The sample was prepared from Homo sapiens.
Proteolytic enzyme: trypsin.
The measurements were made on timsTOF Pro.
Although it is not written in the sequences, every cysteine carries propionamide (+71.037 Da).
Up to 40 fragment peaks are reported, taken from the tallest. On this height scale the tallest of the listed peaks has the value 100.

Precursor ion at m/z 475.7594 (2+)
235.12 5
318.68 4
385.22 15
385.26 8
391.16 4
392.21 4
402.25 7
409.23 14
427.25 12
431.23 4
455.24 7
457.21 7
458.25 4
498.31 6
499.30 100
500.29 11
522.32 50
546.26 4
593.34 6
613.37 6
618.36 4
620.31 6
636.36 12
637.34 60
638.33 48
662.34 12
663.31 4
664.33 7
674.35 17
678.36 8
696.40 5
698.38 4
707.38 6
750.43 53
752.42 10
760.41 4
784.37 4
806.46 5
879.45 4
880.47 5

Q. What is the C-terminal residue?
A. It is histidine (H).

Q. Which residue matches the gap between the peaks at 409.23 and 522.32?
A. The spacing comes out at 113.09. That corresponds to leucine or isoleucine (L/I), residue mass 113.08.

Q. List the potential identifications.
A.
  AELDLRPH	99%

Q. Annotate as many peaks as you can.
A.
| m/z | ion |
|---|---|
| 637.34 | y5 |
| 750.43 | y6 |
| 522.32 | y4 |
| 385.22 | int DLR |
| 409.23 | y3 |
| 620.31 | y5-NH3 |
| 698.38 | b6 |
| 431.23 | y7-H2O++ |
| 392.21 | y3-NH3 |